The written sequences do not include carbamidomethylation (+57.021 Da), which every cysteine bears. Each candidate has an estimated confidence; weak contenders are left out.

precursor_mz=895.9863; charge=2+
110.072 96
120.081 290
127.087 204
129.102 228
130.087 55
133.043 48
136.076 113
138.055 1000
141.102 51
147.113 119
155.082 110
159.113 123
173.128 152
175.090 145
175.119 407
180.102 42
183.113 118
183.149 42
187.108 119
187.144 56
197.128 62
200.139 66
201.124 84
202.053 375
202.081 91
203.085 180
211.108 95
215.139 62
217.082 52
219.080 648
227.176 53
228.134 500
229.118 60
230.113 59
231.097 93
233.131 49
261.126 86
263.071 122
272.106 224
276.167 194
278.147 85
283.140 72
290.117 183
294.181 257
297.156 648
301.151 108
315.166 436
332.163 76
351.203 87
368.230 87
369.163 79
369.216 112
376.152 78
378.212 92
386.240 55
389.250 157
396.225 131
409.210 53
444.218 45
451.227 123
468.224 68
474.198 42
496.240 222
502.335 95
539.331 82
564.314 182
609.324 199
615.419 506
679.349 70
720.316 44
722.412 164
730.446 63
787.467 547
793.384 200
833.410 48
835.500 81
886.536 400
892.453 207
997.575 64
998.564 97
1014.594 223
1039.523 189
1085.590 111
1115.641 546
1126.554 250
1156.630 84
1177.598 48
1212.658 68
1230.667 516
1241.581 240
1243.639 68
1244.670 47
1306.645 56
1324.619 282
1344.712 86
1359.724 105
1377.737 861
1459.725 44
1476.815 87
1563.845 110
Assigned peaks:
- 120.081: imm. F
- 159.113: SV-CO internal
- 175.119: y1
- 187.108: SV internal
- 187.144: IT-CO internal
- 197.128: IT-H2O internal
- 200.139: a2
- 201.124: DL-CO internal
- 202.081: NS internal
- 211.108: b2-NH3
- 215.139: IT internal
- 217.082: DT internal
- 227.176: LL internal
- 228.134: b2
- 229.118: DL internal
- 230.113: TQ internal
- 276.167: y2
- 283.140: NSV-H2O internal
- 297.156: b3-H2O
- 301.151: NSV internal
- 315.166: b3
- 389.250: y3
- 396.225: b4-H2O
- 502.335: y4
- 615.419: y5
- 730.446: y6
- 787.467: y7
- 886.536: y8
- 997.575: y9-NH3
- 1014.594: y9
- 1115.641: y10
- 1212.658: y11-H2O
- 1230.667: y11
- 1359.724: y12-H2O
- 1377.737: y12
- 1476.815: y13
- 1563.845: y14
Proposed peptide: LNSVFDTQVGDLLITR, probability 99%
Mods: none
Monoisotopic mass: 1789.9574 Da
Mass error: +0.4 ppm
Explained intensity: 48%
Backbone bonds with an ion: 14 of 15
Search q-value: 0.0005
Measured neutral mass: 1789.958 Da
Stretches of unproven order: L1-N2

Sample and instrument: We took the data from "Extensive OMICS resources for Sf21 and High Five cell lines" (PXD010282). The study's record names Spodoptera frugiperda and Trichoplusia ni. Proteins were cut into peptides with trypsin. The peak lists were processed by MaxQuant, which moves fragments of known charge to their 1+ m/z.